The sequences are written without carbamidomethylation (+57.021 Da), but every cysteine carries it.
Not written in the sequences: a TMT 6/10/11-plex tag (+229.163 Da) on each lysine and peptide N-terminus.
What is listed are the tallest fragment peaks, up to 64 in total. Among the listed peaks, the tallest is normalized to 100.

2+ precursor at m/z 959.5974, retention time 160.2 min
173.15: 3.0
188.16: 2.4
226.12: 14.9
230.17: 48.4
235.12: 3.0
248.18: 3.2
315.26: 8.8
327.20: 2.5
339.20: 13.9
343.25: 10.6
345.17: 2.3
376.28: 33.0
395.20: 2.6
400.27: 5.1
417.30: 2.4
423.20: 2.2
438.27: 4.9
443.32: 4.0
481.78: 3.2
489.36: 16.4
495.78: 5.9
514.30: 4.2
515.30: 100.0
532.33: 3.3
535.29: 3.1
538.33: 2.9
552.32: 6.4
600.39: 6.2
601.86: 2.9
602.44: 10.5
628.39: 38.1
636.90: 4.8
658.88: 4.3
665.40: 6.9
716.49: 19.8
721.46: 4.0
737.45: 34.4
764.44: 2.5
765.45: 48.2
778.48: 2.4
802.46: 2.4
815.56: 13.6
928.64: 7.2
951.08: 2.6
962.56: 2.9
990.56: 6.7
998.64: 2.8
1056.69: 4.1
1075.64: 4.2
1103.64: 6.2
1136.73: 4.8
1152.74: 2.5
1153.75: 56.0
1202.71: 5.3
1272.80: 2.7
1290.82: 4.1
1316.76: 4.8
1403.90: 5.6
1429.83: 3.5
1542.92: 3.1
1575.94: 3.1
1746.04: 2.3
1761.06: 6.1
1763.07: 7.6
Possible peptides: {"IGDLHPQIVNLLK": 0.99}
Mods: only the fixed ones
Theoretical neutral mass: 1917.1817 Da
Precursor error: -0.8 ppm
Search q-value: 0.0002
Protein match: Collagen alpha-3(VI) chain (COL6A3, P12111)
Organism: Homo sapiens
Order taken from the database: none
Interpreted peaks:
internal PQ 226.12
cleaved tag 230.17
internal HP 235.12
a1 315.26
internal IVN 327.20
internal PQI 339.20
b1 343.25
y1 376.28
b2 400.27
internal GDLH 423.20
internal PQIV 438.27
y2 489.36
b7^2 495.78
b3 515.30
internal PQIVN 552.32
a4 600.39
b9^2 601.86
y3 602.44
b4 628.39
b10^2 658.88
internal PQIVNL 665.40
y4 716.49
a5 737.45
b5 765.45
y5 815.56
y6 928.64
precursor-NH3^2 951.08
a7 962.56
b7 990.56
y7 1056.69
a8 1075.64
b8 1103.64
y8-NH3 1136.73
y8 1153.75
b9 1202.71
y9 1290.82
b10 1316.76
y10 1403.90
b11 1429.83
b12 1542.92
y12 1575.94

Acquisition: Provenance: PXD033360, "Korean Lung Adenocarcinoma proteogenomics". The sample was obtained from Homo sapiens. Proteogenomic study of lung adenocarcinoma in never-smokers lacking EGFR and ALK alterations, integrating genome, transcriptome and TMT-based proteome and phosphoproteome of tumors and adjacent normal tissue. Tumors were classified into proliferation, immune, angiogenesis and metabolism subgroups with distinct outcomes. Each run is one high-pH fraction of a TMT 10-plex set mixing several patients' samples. Experimental condition: material: lung tissue; clinical group: never-smoker lung adenocarcinoma without EGFR or ALK alteration; extract: tryptic peptides, high-pH reversed-phase fraction, global proteome; fraction: 21. Digestion of the proteins employed trypsin. Note that the data were acquired on Q Exactive with HCD fragmentation.